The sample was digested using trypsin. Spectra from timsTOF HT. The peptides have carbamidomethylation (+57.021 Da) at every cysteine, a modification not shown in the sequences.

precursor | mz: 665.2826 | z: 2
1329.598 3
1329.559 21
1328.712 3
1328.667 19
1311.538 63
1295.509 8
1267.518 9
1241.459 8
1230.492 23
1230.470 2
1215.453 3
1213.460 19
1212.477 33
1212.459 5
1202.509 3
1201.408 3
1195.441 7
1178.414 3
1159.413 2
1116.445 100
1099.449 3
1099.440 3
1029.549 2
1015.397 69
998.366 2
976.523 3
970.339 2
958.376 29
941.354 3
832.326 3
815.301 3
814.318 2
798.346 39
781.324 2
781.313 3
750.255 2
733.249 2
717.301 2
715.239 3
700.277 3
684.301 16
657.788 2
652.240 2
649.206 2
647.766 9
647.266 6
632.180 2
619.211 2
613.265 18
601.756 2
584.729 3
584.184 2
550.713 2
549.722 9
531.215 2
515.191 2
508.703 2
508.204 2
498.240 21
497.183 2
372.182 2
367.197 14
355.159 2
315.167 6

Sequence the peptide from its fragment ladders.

The precursor sits at m/z 665.2826 with charge 2+, so the neutral mass is 1328.551 Da.

y-ion series, C-terminus onward, starting at 19.018 (water plus a proton):
y(n) 367.197: +348.179 = an unassigned stretch
y(n) 498.240: +131.043 = M
y(n) 613.265: +115.025 = D
y(n) 684.301: +71.036 = A
y(n) 798.346: +114.045 = N
y(n) 958.376: +160.030 = C(+57.02)
y(n) 1015.397: +57.021 = G
y(n) 1116.445: +101.048 = T
y(n) 1230.492: +114.047 = N
Subtract the last y ion from the whole peptide (MH+): 99.07 = V

b-ion series, N-terminus onward, starting at 1.007 (a proton):
b(n) 315.167: +314.160 = possibly K + W (order not shown)
b(n) 717.301: +402.134 = an unassigned stretch
b(n) 832.326: +115.025 = D

Sequence with mass gaps: VNTGCNADM[348.179 Da].

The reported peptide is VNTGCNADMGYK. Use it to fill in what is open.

Gap 348.179 -> GYK (348.180)
Peptide mass: 1328.549 Da (calculated).

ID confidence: high
Explained peaks:
b3: 315.17
b4-NH3: 355.16
y3: 367.20
y4: 498.24
y9^2: 508.20
y9^2 13C: 508.70
b5-NH3: 515.19
y10-H2O^2: 549.72
y5: 613.27
y6: 684.30
b7-NH3: 700.28
b7: 717.30
y7-NH3: 781.32
y7: 798.35
b8-H2O: 814.32
b8-NH3: 815.30
b8: 832.33
y8-NH3: 941.35
y8: 958.38
y9-NH3: 998.37
y9: 1015.40
y10: 1116.45
y11-H2O: 1212.48
y11-NH3: 1213.46
y11: 1230.49
precursor: 1329.56